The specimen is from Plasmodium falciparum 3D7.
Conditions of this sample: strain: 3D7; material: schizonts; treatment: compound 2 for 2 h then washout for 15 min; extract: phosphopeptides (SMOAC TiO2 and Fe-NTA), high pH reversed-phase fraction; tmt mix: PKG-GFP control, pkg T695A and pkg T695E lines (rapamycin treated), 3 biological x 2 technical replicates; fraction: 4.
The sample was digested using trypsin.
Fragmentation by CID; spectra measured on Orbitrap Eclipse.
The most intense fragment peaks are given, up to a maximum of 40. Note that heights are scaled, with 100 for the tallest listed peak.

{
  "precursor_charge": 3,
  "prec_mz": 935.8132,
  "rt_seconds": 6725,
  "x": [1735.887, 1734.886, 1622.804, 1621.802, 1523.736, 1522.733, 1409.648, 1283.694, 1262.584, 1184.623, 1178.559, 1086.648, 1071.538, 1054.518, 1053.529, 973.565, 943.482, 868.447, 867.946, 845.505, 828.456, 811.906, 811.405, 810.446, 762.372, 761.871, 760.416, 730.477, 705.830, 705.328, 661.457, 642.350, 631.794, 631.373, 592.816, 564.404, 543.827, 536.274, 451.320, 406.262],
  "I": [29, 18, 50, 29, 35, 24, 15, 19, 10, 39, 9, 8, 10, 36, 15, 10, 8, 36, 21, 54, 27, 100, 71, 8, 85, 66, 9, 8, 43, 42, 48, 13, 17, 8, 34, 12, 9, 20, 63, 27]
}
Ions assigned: y1 at 451.320, y5-H3PO4 at 845.505, b12 M+1 at 1622.804, y3 at 661.457, y7 at 1184.623, y6-NH3 at 1054.518, b11 M+1 at 1523.736, y7^2 at 592.816, b13 M+1 at 1735.887, b12 at 1621.802, y4 at 828.456, b1 at 406.262, b11 at 1522.733, y6^2 at 536.274, y8 at 1283.694, b13 at 1734.886, b10 at 1409.648, y6-H2O at 1053.529, y8^2 at 642.350, y2 at 564.404, y6 at 1071.538, y6-H3PO4 at 973.565, b9 at 1262.584, b4 at 760.416, y7-H3PO4^2 at 543.827, b3 at 631.373, y4-H2O at 810.446, y7-H3PO4 at 1086.648, y5 at 943.482, y4-H3PO4 at 730.477
Candidate peptides:
1. (+304.21)-TPQESNADDFIVIQDS(+79.97)PIK(+304.21)	99%
Molecular formula: C108[13C]14H196N25[15N]4O43P
Error: +1.7 ppm
Explained intensity: 59%
Cleavages seen: 13 of 18
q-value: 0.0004
Protein: CDT1-like protein, putative (PF3D7_1343300, A0A5K1K996)
Species: Plasmodium falciparum
Residues the ladder does not order: P2-Q3, S5-D9